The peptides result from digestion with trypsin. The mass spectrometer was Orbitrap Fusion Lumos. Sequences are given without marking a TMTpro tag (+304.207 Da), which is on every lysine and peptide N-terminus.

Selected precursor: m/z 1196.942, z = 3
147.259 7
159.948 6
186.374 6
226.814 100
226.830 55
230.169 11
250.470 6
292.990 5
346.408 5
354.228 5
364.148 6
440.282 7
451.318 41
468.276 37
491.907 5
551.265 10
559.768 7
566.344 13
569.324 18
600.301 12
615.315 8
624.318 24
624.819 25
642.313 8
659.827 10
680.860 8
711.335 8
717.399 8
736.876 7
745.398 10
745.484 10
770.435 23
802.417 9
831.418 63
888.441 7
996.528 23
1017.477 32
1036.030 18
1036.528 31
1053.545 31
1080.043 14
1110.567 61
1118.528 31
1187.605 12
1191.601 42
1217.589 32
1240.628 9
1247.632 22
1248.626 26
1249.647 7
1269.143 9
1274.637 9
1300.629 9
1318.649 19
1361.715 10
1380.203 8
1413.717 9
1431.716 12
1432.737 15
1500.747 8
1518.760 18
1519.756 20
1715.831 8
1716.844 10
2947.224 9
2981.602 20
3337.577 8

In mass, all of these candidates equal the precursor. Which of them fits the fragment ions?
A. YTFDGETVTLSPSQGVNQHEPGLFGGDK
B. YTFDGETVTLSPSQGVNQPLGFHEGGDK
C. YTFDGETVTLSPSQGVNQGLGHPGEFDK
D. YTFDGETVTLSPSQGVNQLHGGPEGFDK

Option: D; peptide: YTFDGETVTLSPSQGVNQLHGGPEGFDK. Per candidate, the matched b and y ions number 14 for A, 14 for B, 15 for C and 20 for D.

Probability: 0.99
Labelled peaks: 451.32 = y1 | 566.34 = y2 | 770.44 = y4 | 996.53 = y6 | 1053.55 = y7 | 1110.57 = y8 | 1247.63 = y9 | 624.32 = y9++ | 680.86 = y10++ | 1036.03 = y17++ | 468.28 = b1 | 569.32 = b2 | 831.42 = b4 | 888.44 = b5 | 1017.48 = b6 | 1118.53 = b7 | 1217.59 = b8 | 1318.65 = b9 | 1431.72 = b10 | 1518.76 = b11 | 1036.53 = y7-NH3 | 615.32 = y9-H2O++ | 1300.63 = b9-H2O | 1413.72 = b10-H2O | 1500.75 = b11-H2O | 440.28 = a1 | 364.15 = int(TFD) | 624.82 = y9++ 13C | 1248.63 = y9 13C | 1519.76 = b11 13C